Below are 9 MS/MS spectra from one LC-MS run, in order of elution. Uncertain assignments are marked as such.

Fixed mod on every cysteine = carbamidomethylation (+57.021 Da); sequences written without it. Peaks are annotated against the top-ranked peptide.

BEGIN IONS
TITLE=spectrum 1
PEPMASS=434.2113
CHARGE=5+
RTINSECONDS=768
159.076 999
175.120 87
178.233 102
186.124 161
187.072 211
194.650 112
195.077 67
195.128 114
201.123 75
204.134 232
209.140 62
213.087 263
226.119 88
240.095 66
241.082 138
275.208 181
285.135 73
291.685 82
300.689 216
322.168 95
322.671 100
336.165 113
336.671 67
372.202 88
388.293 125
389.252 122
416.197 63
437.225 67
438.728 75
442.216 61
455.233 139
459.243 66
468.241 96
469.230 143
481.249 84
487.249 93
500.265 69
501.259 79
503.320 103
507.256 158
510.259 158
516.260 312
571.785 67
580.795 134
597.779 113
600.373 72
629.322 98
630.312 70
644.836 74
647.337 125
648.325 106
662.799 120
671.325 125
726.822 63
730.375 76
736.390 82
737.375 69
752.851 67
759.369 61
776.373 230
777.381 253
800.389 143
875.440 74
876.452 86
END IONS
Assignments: 194.65 y3(2+) | 275.21 y2 | 291.69 y5-H2O(2+) | 300.69 y5(2+) | 388.29 y3 | 469.23 b7(2+) | 487.25 y8(2+) | 500.27 b4-CH4SO | 503.32 y4 | 597.78 b9(2+) | 600.37 y5 | 726.82 b11(2+) | 736.39 b6-CH4SO | 800.39 b6
Putative IDs:
- M[+15.9949]RPYHVHQEEEDPDIKK (99%)
PTMs: oxidation on M1; Error: +1.7 ppm; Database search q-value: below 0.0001; Protein: Ras-specific guanine nucleotide-releasing factor 2 (Rasgrf2, P70392); Position in protein: 192-208; Observed mass: 2166.020 Da; Order not fixed by the main ion series: M1-V6, Q8-E9

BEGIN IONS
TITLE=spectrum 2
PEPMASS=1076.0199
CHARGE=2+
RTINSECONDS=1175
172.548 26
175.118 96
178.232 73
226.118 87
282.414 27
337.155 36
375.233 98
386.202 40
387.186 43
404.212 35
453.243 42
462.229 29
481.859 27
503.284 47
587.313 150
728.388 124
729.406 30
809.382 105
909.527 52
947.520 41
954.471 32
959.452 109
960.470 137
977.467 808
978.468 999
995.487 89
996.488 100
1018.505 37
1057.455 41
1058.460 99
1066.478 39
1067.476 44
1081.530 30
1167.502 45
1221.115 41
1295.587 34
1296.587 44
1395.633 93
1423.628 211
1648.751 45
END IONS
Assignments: 386.20 y3-H2O | 387.19 y3-NH3 | 404.21 y3 | 503.28 y4 | 728.39 y6 | 809.38 b7 | 1018.51 y17(2+) | 1066.48 b9 | 1067.48 b9 isotope | 1295.59 b11 | 1296.59 b11 isotope | 1423.63 b12 | 1648.75 b14
Putative IDs:
- DEPVRPDQETQQPQVQEK (90%)
PTMs: none; Error: +0.6 ppm; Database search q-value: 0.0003; Observed mass: 2150.025 Da; Order not fixed by the main ion series: E2-D7, Q8-E9, T10-Q11, P13-Q14, Q16-K18

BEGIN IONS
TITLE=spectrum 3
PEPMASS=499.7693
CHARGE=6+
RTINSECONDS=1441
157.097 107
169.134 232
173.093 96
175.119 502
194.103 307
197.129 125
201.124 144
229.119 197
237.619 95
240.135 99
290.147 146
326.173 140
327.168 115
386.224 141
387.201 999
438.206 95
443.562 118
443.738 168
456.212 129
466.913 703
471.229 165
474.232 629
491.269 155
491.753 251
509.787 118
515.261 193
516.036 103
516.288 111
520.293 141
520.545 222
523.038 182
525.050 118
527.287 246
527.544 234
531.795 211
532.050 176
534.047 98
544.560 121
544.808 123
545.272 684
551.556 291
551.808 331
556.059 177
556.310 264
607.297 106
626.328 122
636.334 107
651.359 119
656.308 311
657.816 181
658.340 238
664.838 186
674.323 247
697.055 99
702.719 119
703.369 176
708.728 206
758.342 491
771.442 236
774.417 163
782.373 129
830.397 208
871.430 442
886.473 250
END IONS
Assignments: 173.09 b3(2+) | 175.12 y1 | 194.10 y3(2+) | 237.62 y4(2+) | 240.14 internal AAP | 290.15 y2 | 326.17 internal PVE | 327.17 b3-H2O | 387.20 y3 | 456.21 b4-H2O | 474.23 y4 | 545.27 y5 | 656.31 y6-H2O | 664.84 b12-H2O(2+) | 674.32 y6 | 708.73 b20(3+) | 782.37 b7-H2O
Putative IDs:
- ESKEPTQKPSPHPVKPLTAAPVEASPDR (90%)
PTMs: none; Error: +3.4 ppm; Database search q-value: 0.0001; Protein: Rab11 family-interacting protein 5 (Rab11fip5, Q8R361); Position in protein: 506-533; Observed mass: 2992.572 Da; Order not fixed by the main ion series: E1-K3, E4-A20, P21-V22

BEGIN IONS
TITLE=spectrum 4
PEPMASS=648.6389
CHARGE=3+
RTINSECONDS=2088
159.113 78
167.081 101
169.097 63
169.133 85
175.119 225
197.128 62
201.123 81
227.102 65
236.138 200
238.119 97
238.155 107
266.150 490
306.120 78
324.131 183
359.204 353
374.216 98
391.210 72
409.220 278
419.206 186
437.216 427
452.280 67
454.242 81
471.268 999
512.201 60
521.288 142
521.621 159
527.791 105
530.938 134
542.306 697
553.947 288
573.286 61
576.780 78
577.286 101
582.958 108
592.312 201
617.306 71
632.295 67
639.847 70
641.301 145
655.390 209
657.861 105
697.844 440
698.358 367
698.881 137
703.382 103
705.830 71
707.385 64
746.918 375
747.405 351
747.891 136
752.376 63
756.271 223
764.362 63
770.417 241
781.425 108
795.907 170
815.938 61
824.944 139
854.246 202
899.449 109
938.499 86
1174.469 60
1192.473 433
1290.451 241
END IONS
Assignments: 159.11 a2 | 169.10 b2-H2O | 175.12 y1 | 359.20 y3 | 527.79 y9-H3PO4(2+) | 530.94 y13(3+) | 576.78 y9(2+) | 577.29 y9(2+) isotope | 592.31 y10-H3PO4(2+) | 632.30 y10-H2O(2+) | 641.30 y10(2+) | 697.84 y11(2+) | 746.92 y13-H3PO4(2+) | 795.91 y13(2+)
Putative IDs:
- VSS[+79.9663]PVLETVQQRT[+79.9663]PSR (40%)
- VS[+79.9663]SPVLETVQQRT[+79.9663]PSR (25%)
- VSS[+79.9663]PVLET[+79.9663]VQQRTPSR (15%)
- VS[+79.9663]SPVLET[+79.9663]VQQRTPSR (10%)
Protein: Serine/arginine repetitive matrix protein 2 (Srrm2, Q8BTI8); Position in protein: 1358-1373; Observed mass: 1942.895 Da

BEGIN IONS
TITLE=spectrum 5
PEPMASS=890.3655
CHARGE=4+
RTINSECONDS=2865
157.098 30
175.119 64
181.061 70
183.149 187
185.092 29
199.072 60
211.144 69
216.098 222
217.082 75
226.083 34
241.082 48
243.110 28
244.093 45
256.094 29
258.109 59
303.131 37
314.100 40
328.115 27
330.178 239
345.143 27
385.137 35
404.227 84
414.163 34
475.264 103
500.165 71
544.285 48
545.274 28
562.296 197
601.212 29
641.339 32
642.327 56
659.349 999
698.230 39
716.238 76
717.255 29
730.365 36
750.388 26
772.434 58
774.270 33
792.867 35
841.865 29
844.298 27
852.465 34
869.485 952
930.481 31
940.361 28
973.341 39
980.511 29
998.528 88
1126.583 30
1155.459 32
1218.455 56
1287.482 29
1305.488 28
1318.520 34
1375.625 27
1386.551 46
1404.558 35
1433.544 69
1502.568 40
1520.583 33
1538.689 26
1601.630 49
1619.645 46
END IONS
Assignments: 157.10 internal PS-CO | 175.12 y1 | 183.15 internal PL-CO | 185.09 internal PS | 199.07 b2-NH3 | 211.14 internal PL | 216.10 b2 | 217.08 internal SE | 244.09 internal DQ | 258.11 internal QE | 303.13 b3 | 330.18 y7(2+) | 345.14 internal QSE | 404.23 y4 | 414.16 b4-H2O | 475.26 y5 | 544.29 y6-H2O | 545.27 y6-NH3 | 562.30 y6 | 641.34 y7-H2O | 642.33 y7-NH3 | 659.35 y7 | 772.43 y8 | 852.47 y9-NH3 | 869.49 y9 | 980.51 y10-H2O | 998.53 y10 | 1126.58 y11 | 1155.46 b10 | 1318.52 b11 | 1433.54 b12 | 1502.57 b13-H2O | 1520.58 b13 | 1601.63 b14-H2O | 1619.65 b14
Putative IDs:
- SQSELDDQHDYDSVAS[+79.9663]DEDTDQEPLPSAGATR (65%)
- SQSELDDQHDYDSVASDEDT[+79.9663]DQEPLPSAGATR (30%)
Protein: ARF GTPase-activating protein GIT1 (Git1, Q68FF6); Position in protein: 382-413; Observed mass: 3557.433 Da

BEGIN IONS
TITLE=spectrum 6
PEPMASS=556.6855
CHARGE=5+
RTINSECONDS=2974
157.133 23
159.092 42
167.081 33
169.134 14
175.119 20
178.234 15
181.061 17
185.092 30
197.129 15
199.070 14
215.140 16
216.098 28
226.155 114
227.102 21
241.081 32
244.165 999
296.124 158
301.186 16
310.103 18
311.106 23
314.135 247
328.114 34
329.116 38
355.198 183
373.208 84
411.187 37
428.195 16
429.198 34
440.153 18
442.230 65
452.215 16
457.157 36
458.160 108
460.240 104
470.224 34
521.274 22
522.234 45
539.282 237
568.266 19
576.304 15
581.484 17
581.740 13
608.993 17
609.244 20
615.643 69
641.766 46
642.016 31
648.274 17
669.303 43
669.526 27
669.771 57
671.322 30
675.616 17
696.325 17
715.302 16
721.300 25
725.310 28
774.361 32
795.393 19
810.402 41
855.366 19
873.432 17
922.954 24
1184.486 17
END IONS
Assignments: 175.12 y1 | 576.30 b5 | 615.64 y15(3+) | 671.32 y5 | 810.40 y13(2+) | 922.95 y15(2+)
Putative IDs:
- VYEALYPVPQHELQQGQKPDFHR (60%)
Observed mass: 2778.391 Da

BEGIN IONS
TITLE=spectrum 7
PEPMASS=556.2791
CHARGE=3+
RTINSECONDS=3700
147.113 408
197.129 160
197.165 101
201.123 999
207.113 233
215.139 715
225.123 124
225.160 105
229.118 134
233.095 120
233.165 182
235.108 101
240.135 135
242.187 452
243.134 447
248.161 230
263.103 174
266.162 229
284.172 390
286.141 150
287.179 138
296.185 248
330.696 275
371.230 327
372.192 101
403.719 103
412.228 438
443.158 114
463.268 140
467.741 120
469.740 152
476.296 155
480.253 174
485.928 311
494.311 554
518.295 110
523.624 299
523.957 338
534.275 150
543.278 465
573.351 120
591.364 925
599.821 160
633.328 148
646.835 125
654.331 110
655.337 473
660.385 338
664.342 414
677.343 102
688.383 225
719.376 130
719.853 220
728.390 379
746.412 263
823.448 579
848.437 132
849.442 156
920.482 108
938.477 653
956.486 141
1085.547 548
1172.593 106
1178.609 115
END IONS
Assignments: 147.11 y1 | 215.14 internal EL-CO | 225.12 internal EL-H2O | 225.16 b2-NH3 | 235.11 internal FD-CO | 242.19 b2 | 243.13 internal EL | 263.10 internal FD | 266.16 y2-H2O | 284.17 y2 | 296.19 y5(2+) | 330.70 y6-H3PO4(2+) | 371.23 b3 | 412.23 y7-H3PO4(2+) | 469.74 y8-H3PO4(2+) | 476.30 y4-H2O | 494.31 y4 | 518.30 internal KELF | 523.62 prec-H3PO4(3+) | 523.96 prec-H3PO4(3+) isotope | 543.28 y9-H3PO4(2+) | 591.36 y5 | 599.82 y10-H3PO4(2+) | 660.39 y6-H3PO4 | 664.34 y11-H3PO4(2+) | 746.41 b6 | 823.45 y7-H3PO4 | 938.48 y8-H3PO4 | 1085.55 y9-H3PO4 | 1172.59 b10-H3PO4
Putative IDs:
- LKELFDYS[+79.9663]PPLHK (99%)
PTMs: phosphorylation on S8; Error: -0.8 ppm; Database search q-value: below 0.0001; Protein: Bcl-2-associated transcription factor 1 (Bclaf1, Q8K019); Position in protein: 503-515; Observed mass: 1665.815 Da; Order not fixed by the main ion series: L1-K2, L4-D6, Y7-S8, P10-L11

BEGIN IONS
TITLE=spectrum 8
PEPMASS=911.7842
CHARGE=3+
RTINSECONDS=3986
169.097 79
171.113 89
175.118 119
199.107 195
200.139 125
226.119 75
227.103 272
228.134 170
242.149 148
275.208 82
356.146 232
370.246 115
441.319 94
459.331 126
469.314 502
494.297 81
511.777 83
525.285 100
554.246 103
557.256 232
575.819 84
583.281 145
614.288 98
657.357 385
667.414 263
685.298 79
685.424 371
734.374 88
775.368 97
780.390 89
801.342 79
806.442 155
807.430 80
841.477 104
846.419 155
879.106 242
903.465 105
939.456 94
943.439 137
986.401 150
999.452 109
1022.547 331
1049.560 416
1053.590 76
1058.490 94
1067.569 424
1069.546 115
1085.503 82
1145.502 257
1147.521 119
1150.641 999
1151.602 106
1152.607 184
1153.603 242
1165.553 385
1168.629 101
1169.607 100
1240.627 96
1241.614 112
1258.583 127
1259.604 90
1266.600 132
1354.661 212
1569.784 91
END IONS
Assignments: 275.21 y2 | 356.15 internal PEE | 370.25 b3 | 441.32 y4-H2O | 459.33 y4 | 469.31 b4 | 511.78 b9(2+) | 554.25 internal PTPEE | 583.28 y10(2+) | 667.41 b6 | 685.42 y6 | 734.37 b13(2+) | 841.48 y8-H3PO4 | 939.46 y8 | 1022.55 b9 | 1067.57 y10-H3PO4 | 1153.60 b10 | 1165.55 y10 | 1168.63 y11-H3PO4 | 1240.63 b11 | 1266.60 y11 | 1354.66 b12
Putative IDs:
- KLQVPTPEEMSNLTPESS[+79.9663]PELAKK (85%)
- KLQVPTPEEMSNLTPES[+79.9663]SPELAKK (15%)
PTMs: phosphorylation on S18; Error: -1.3 ppm; Protein: Serine/threonine-protein kinase BRSK2 (Brsk2, Q69Z98); Position in protein: 497-520; Observed mass: 2732.331 Da; Order not fixed by the main ion series: K1-Q3, P5-T6, P7-E9, P15-E16, S17-S18, P19-E20, L21-A22

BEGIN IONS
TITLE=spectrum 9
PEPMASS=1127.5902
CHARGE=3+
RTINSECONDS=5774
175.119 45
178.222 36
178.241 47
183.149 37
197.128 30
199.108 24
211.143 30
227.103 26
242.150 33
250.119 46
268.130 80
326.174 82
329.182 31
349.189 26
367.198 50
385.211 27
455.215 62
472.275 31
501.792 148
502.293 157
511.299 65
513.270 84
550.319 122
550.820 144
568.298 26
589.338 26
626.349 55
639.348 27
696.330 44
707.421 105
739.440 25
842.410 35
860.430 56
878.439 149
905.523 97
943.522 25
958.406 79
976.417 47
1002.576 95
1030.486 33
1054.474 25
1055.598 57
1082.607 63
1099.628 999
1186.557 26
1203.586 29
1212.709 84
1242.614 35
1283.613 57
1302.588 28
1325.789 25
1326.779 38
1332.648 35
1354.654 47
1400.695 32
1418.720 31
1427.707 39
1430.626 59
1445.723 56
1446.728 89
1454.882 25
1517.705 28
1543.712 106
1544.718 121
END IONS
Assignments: 175.12 y1 | 183.15 internal LP-CO | 197.13 internal PV | 199.11 internal PT | 211.14 internal LP | 242.15 internal QL | 326.17 internal PLD | 329.18 internal TVQ | 385.21 internal PSTV | 455.22 internal PLDE | 501.79 y10(2+) | 502.29 y10(2+) isotope | 511.30 y5 | 513.27 internal PSTVQ | 550.32 y11(2+) | 550.82 y11(2+) isotope | 568.30 internal PLDEL | 589.34 internal PPPTPV | 626.35 internal PSTVQL | 696.33 b7 | 707.42 y7 | 878.44 b9-H3PO4 | 905.52 y9 | 958.41 b9-H2O | 976.42 b9 | 1002.58 y10 | 1082.61 y11-NH3 | 1099.63 y11 | 1186.56 b11 | 1212.71 y12 | 1325.79 y13 | 1332.65 b13-H3PO4 | 1430.63 b13 | 1445.72 b14-H3PO4 | 1446.73 b14-H3PO4 isotope | 1543.71 b14 | 1544.72 b14 isotope
Putative IDs:
- HGLSSVDS[+79.9663]LPLDELPSTVQLLPPPTPVPAPAR (65%)
- HGLS[+79.9663]SVDSLPLDELPSTVQLLPPPTPVPAPAR (10%)
- HGLSS[+79.9663]VDSLPLDELPSTVQLLPPPTPVPAPAR (10%)
Protein: Proline-rich transmembrane protein 3 (Prrt3, Q6PE13); Position in protein: 913-944; Observed mass: 3379.749 Da

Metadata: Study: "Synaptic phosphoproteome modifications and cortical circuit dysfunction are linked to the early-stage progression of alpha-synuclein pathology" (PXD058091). Species of origin: Mus musculus. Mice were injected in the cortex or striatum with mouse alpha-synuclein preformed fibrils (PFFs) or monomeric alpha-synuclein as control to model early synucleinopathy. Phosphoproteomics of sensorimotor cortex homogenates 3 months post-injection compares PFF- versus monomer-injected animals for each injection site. Cortex homogenized in ammonium bicarbonate with inhibitors, acetone precipitated, reduced/alkylated (iodoethanol), barocycler trypsin digestion, C18 desalting, PolyMAC phosphopeptide enrichment; nanoLC C18 160-min gradient, Orbitrap Fusion Lumos DDA HCD. The sample: strain: C57; material: sensorimotor cortex homogenate; treatment: alpha-synuclein preformed fibrils; time: 3 months post-injection; extract: phosphopeptide enrichment (PolyMAC). Proteins were cut into peptides with trypsin. Data were collected with HCD fragmentation on Orbitrap Fusion Lumos.